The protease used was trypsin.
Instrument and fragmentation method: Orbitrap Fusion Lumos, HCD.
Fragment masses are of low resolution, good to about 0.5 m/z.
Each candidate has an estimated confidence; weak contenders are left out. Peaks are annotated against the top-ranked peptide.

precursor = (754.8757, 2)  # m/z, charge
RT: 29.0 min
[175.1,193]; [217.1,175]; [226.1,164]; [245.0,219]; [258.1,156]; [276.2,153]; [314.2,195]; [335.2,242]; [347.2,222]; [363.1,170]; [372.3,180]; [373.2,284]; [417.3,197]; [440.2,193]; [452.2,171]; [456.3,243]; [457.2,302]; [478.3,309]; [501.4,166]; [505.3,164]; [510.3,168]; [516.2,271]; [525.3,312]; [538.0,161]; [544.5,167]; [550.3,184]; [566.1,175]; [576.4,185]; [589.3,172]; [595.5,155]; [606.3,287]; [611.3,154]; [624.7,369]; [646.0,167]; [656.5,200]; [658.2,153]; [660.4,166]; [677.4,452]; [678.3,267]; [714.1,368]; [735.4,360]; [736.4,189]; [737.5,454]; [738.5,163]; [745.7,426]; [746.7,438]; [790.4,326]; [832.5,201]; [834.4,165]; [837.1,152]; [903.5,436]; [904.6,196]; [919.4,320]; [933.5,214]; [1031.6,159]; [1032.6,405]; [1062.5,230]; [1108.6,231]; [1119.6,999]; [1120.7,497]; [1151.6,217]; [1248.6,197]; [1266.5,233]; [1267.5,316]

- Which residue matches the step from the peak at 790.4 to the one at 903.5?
  It works out to 113.1, which fits leucine or isoleucine (L/I) (residue mass 113.1).

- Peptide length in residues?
  13 amino acid residues.

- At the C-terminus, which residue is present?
  Lysine, written K.

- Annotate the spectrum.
  276.2 y_2 +EK | 347.2 y_3 +A | 478.3 y_4 +M | 677.4 y_6 +AQ | 790.4 y_7 +I | 903.5 y_8 +L | 1032.6 y_9 +E | 1119.6 y_10 +S | 624.7 y_11++ +K | 832.5 b_7 | 1031.6 b_9 +AQ | 245.0 b_2-NH3 | 373.2 b_3-NH3 | 589.3 b_5-NH3 or y_5-NH3 | 606.3 b_5 or y_5 | 745.7 p-H2O++ | 746.7 p-NH3++ | 904.6 y_8 M+1 | 1120.7 y_10 M+1

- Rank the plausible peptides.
  1) M[Oxidation]NKSELIAQMAEK: 0.99